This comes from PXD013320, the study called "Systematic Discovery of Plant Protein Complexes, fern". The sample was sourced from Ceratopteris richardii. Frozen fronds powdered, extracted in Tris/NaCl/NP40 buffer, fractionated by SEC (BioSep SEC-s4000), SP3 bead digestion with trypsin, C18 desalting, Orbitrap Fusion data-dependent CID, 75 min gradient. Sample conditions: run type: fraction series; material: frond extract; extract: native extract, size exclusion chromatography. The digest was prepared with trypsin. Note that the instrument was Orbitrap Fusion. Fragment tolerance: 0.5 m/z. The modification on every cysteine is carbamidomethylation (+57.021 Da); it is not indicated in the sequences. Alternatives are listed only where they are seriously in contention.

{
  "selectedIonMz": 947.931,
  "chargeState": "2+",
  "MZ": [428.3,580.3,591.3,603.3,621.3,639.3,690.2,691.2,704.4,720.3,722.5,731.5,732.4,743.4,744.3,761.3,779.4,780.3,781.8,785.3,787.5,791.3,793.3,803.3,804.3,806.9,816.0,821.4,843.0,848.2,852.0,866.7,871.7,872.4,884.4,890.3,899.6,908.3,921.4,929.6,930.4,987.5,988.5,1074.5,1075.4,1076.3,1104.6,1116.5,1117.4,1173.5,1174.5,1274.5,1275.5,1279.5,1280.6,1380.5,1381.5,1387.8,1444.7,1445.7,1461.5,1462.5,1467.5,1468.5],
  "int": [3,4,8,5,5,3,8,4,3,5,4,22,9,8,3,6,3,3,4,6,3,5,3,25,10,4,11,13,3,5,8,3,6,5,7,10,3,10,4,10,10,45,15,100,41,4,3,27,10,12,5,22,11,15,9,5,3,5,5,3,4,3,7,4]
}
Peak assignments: 591.3 y4; 720.3 y5; 791.3 y6; 987.5 y8; 1116.5 y9; 1279.5 y10; 1380.5 y11; 816.0 y13(2+); 428.3 b3; 779.4 b6; 908.3 b7; 872.4 y7-18; 761.3 b6-18; 890.3 y7 or b7-18; 988.5 y8 isotope; 1117.4 y9 isotope; 1280.6 y10 isotope; 1381.5 y11 isotope
Best candidate: TYYSTYEPVAEEWTR
Confidence in the match: 0.99
Modified residues: none; Formula: C87H119N19O29; Calculated mass: 1893.8421 Da; Backbone bonds with an ion: 9 of 14; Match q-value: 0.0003; Protein: Small rubber particle protein (KP509_16G074600, A0A8T2T1K6); Organism: Ceratopteris richardii; Measured neutral mass: 1893.847 Da